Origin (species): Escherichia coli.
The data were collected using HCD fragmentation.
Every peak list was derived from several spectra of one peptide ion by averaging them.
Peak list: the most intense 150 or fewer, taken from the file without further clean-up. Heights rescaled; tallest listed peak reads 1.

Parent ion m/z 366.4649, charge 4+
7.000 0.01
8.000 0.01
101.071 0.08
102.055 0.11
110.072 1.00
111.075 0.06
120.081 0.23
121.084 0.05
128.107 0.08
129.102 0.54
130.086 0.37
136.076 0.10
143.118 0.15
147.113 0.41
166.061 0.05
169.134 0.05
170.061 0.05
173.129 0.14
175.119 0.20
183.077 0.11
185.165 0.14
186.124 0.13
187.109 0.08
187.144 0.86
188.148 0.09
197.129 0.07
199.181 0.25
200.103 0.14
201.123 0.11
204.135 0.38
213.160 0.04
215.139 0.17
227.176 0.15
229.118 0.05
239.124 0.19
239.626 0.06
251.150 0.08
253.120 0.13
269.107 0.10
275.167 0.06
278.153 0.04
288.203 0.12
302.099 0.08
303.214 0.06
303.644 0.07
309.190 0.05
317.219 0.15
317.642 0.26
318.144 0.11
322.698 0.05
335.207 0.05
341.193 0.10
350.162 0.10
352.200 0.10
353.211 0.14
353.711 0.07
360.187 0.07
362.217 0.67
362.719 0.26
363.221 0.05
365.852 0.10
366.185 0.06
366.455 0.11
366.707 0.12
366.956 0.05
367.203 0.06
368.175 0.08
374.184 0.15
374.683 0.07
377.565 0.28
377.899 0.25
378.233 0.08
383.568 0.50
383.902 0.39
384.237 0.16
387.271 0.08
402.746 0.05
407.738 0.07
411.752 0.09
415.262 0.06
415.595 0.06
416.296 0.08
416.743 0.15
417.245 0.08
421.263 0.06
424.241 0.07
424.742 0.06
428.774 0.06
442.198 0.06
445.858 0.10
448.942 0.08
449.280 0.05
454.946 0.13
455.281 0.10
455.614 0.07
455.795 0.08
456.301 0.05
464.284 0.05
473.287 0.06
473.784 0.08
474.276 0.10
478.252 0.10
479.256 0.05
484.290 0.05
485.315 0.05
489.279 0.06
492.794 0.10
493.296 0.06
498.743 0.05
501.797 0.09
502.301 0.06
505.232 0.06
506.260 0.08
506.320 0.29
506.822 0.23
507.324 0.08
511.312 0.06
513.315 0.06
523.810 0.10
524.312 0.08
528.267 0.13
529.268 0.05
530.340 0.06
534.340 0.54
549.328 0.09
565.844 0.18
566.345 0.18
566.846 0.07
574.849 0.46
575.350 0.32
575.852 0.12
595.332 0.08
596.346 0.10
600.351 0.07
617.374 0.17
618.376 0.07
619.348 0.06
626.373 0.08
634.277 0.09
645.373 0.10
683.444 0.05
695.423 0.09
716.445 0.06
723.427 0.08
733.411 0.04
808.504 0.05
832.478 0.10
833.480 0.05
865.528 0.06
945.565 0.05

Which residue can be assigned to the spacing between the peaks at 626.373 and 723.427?
Subtraction gives 97.054, which matches the residue mass of proline (P) (97.053).

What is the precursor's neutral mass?
By the relation M = (m/z − 1.00728) × 4, M is 1461.830 Da.

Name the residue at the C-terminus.
Lysine (K).

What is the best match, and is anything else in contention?
LLADDIVPSRHVK
Est. probability: 99%

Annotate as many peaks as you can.
147.113 y1, 626.373 y5, 723.427 y6, 362.217 y6++, 411.752 y7++, 227.176 b2, 528.267 b5, 129.102 y1-H2O, 130.086 y1-NH3, 353.211 y6-H2O++, 402.746 y7-H2O++, 199.181 a2, 302.099 int. ADD, 341.193 int. PSR, 478.252 int. PSRH, 110.072 imm. H, 111.075 imm. H iso1, 353.711 y6-H2O++ iso1, 362.719 y6++ iso1, 363.221 y6++ iso2, 479.256 int. PSRH iso1, 529.268 b5 iso1